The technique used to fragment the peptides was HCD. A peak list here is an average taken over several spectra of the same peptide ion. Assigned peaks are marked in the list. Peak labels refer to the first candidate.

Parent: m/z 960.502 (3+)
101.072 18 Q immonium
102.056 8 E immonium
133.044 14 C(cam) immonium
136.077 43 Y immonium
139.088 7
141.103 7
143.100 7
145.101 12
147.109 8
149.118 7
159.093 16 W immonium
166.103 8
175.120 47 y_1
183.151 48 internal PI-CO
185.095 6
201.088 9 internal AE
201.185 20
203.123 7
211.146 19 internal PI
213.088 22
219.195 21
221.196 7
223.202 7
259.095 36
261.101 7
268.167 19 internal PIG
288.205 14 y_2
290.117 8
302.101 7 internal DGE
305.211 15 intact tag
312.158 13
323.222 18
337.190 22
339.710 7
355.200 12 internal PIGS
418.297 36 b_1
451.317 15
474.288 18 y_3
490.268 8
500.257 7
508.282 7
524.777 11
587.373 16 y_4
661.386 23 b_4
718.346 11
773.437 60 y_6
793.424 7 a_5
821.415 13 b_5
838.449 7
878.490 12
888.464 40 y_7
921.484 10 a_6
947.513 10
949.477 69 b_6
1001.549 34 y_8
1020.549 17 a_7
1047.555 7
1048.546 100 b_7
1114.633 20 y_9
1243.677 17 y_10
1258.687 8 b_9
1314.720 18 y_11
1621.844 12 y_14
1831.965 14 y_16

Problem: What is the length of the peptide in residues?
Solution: 23 residues long.

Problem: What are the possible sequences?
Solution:
* [iTRAQ8plex]-LEGGC[Carbamidomethyl]QVPIGSYAELIDGEIWLR (0.99)

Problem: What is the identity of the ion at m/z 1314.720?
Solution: m/z 1314.720 corresponds to y_11, i.e. the last 11 residues (AELIDGEIWLR), charge 1+.